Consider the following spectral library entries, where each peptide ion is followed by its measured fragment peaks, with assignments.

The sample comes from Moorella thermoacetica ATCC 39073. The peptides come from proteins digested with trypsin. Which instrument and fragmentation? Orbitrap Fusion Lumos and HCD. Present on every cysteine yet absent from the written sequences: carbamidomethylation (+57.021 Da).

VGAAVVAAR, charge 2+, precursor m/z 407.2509
110.0717 : 3
129.0660 : 2 = int GA
129.1026 : 12 = a2
130.0866 : 5
141.1025 : 5
143.0816 : 3 = int AA
143.1181 : 6 = int AV-CO
147.1130 : 16
155.0817 : 3
157.0973 : 27 = b2
158.0920 : 3 = y1-NH3
169.0972 : 8
169.1338 : 2
171.1140 : 6 = int AV
171.1494 : 62
173.0919 : 3
175.1191 : 15 = y1
178.2384 : 2
178.2580 : 2
183.1130 : 6
187.1078 : 2
197.1286 : 4
199.1443 : 15
199.1771 : 2
200.1032 : 7 = int GAA
200.1389 : 2 = a3
201.0872 : 13
218.1502 : 11
221.1037 : 2
228.1345 : 17 = b3
229.1310 : 5 = y2-NH3
242.1497 : 4 = int AAV
246.1565 : 4 = y2
249.0990 : 2
254.1498 : 3
267.1094 : 2
270.1811 : 4
271.1765 : 9 = a4
272.1709 : 2
297.1928 : 5
299.1718 : 12 = b4
300.1584 : 12
315.2028 : 100
317.1933 : 12 = y3
319.1760 : 2
327.6887 : 3
341.2166 : 2 = int AAVV
353.2209 : 2
370.2473 : 2
397.2110 : 2
398.2484 : 2 = precursor-H2O 2+
399.2328 : 4 = y4-NH3
414.2718 : 16
416.2620 : 40 = y4
515.3301 : 33 = y5
539.2541 : 2
543.3155 : 4
562.2822 : 2
586.3680 : 29 = y6
614.3512 : 31
657.4041 : 20 = y7
713.4193 : 6
714.4260 : 73 = y8
725.3181 : 5
Probability: 99%

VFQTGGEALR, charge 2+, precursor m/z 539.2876
120.0810 : 50 = Imm-F
129.1025 : 4
136.0760 : 4
158.0917 : 2 = y1-NH3
159.1130 : 11
165.1025 : 8
175.1191 : 19 = y1
178.2479 : 4
184.1077 : 3
185.0918 : 5
187.0709 : 2 = int GE
187.1087 : 3
195.0761 : 3
212.1030 : 5 = int QT-H2O
213.0863 : 5
219.1493 : 66 = a2
230.1142 : 4 = int QT
244.0935 : 4 = int GGE
244.1295 : 4
247.1445 : 19 = b2
248.1441 : 2
249.1233 : 3
250.1266 : 3
259.1089 : 4
271.1772 : 4 = y2-NH3
272.1244 : 6
276.1343 : 16 = int FQ
277.1150 : 7
278.1219 : 10
279.1339 : 6
288.2029 : 7 = y2
315.1285 : 3 = int GGEA
327.1293 : 3
359.2401 : 21 = y3
375.2024 : 6 = b3
377.1862 : 3
398.2107 : 9
398.7069 : 7
407.2145 : 33 = y8-H2O 2+
456.1750 : 3
472.2355 : 5
480.7492 : 4 = y9-H2O 2+
481.2509 : 5 = y9-H2O 2+ 13C
488.2835 : 6 = y4
490.7567 : 4
492.2310 : 2
509.1982 : 2
527.2158 : 3
545.3044 : 14 = y5
592.3018 : 3
602.3260 : 61 = y6
659.3549 : 3
685.3713 : 4
692.3447 : 5
693.3508 : 10
703.3738 : 100 = y7
763.3811 : 4
796.3994 : 6
806.4310 : 9
813.4221 : 17 = y8-H2O
814.4098 : 34 = y8-NH3
831.4323 : 75 = y8
892.4276 : 7
978.4998 : 11 = y9
Probability: 99%

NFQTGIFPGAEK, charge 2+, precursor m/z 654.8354
110.0716 : 12
120.0811 : 35 = Imm-F
129.1024 : 5 = y1-H2O
130.0653 : 5
136.0763 : 5
147.1127 : 6 = y1
175.0866 : 6
175.1193 : 16
178.2454 : 11
203.1212 : 11
212.1026 : 5 = int QT-H2O
217.0976 : 11
221.1290 : 6
226.1187 : 6 = int PGA
230.1144 : 6 = int QT
234.1238 : 60 = a2
249.1234 : 7
262.1187 : 15 = b2
272.1720 : 44
307.1890 : 5
308.1715 : 6
355.1604 : 16 = int PGAE
366.1867 : 5
373.1550 : 5 = b3-NH3
383.1920 : 5
387.2737 : 5
390.1773 : 17 = b3
404.2149 : 7 = y4
483.2568 : 8 = y5-H2O
501.2673 : 100 = y5
515.2721 : 11 = y10-H2O 2+
528.2781 : 6
529.2960 : 22
585.2988 : 6
594.3000 : 5
613.3682 : 28
614.3589 : 18
615.3486 : 6
630.3238 : 5 = y6-H2O
648.3362 : 45 = y6
663.8865 : 9
686.3418 : 5
714.3419 : 23
719.4062 : 5
719.9087 : 5
727.4126 : 5
728.4119 : 8
731.3683 : 5
750.4342 : 14
761.4205 : 6 = y7
801.9423 : 6
818.4422 : 31 = y8
842.4035 : 16
863.5066 : 6
885.4513 : 8
913.4371 : 12
919.4885 : 39 = y9
920.5129 : 43
921.5347 : 14
996.4789 : 9
1014.4917 : 6
1030.5286 : 16 = y10-NH3
1047.5508 : 10 = y10
1057.5927 : 14
Probability: 99%

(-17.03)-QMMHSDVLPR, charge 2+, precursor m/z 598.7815
110.0716 : 32 = Imm-H
120.0811 : 3
136.0759 : 17
140.0820 : 2
156.0772 : 2
158.0927 : 2 = y1-NH3
167.0818 : 4
175.1191 : 11 = y1
178.2482 : 5
225.0988 : 4 = int HS
241.1118 : 7 = int MH-CO
255.1455 : 18 = y2-NH3
269.1067 : 7 = int MH
272.1718 : 27 = y2
289.1634 : 2
299.1382 : 3
302.1355 : 2 = int SDV
331.1987 : 2
335.6522 : 2
340.1259 : 3 = int HSD
346.1768 : 4
368.2301 : 2 = y3-NH3
385.2562 : 13 = y3
403.2198 : 19 = y7-H2O 2+
412.2249 : 48 = y7 2+
426.2213 : 2
439.1952 : 2 = int HSDV
460.2288 : 2
468.7415 : 4 = y8-H2O 2+
477.7445 : 7 = y8 2+
478.2525 : 2
480.2583 : 3
483.1843 : 33 = a4
484.3246 : 41 = y4
497.2698 : 3
511.1779 : 24 = b4
525.2498 : 2
556.3231 : 3
570.2168 : 5
589.7766 : 33 = precursor-H2O 2+
626.2983 : 4
668.3726 : 4 = y6-H2O
669.4099 : 2
670.2980 : 13
675.8155 : 2
686.3840 : 100 = y6
692.3349 : 3
695.2263 : 5 = b6-H2O
696.3662 : 3
697.3395 : 10
713.2388 : 24 = b6
714.8182 : 2
736.3381 : 4
746.8173 : 2
784.3076 : 7 = a7
805.4316 : 3 = y7-H2O
810.4167 : 4
812.3063 : 17 = b7
823.4422 : 27 = y7
833.3586 : 2
907.3905 : 2
912.4240 : 4
925.3886 : 10 = b8
954.4733 : 4
Probability: 99%

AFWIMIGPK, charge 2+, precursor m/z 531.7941
120.0811 : 52 = Imm-F
136.0758 : 5
143.1180 : 4
155.0819 : 6 = int GP
159.0919 : 47 = Imm-W
170.0604 : 6
175.0881 : 5
175.1191 : 15
178.2534 : 9
191.1181 : 68 = a2
200.1029 : 5
219.1130 : 25 = b2
221.6426 : 7
242.1500 : 14
244.1665 : 9 = y2
245.1299 : 6 = int IM
259.1804 : 5
268.1660 : 12 = int IGP
271.1410 : 6
272.1753 : 13 = int WI-CO
285.1925 : 9
287.1753 : 8
290.1501 : 9
300.1711 : 8 = int WI
301.1874 : 29 = y3
302.1502 : 6
313.1877 : 17
334.1552 : 4 = int FW
339.2034 : 12
345.2275 : 5
347.1721 : 11
356.2294 : 12
358.2130 : 11
373.1868 : 8
384.2253 : 19
387.2403 : 6
389.2191 : 5
390.2150 : 11
403.2116 : 6
405.1917 : 7 = b3
414.2277 : 20 = y7-NH3 2+
414.2751 : 13 = y4
418.2093 : 15
422.7409 : 4 = y7 2+
425.2520 : 8
429.2504 : 8
431.2130 : 7 = int WIM
432.2617 : 17
442.2789 : 46
449.7185 : 8
460.2568 : 16
486.2724 : 16
503.2988 : 16
513.2837 : 7
514.2481 : 7
541.3486 : 4
542.3503 : 6
545.3121 : 41 = y5
612.3820 : 8
613.3867 : 9
658.3965 : 68 = y6
727.4119 : 9
728.4155 : 12
844.4760 : 100 = y7
Probability: 99%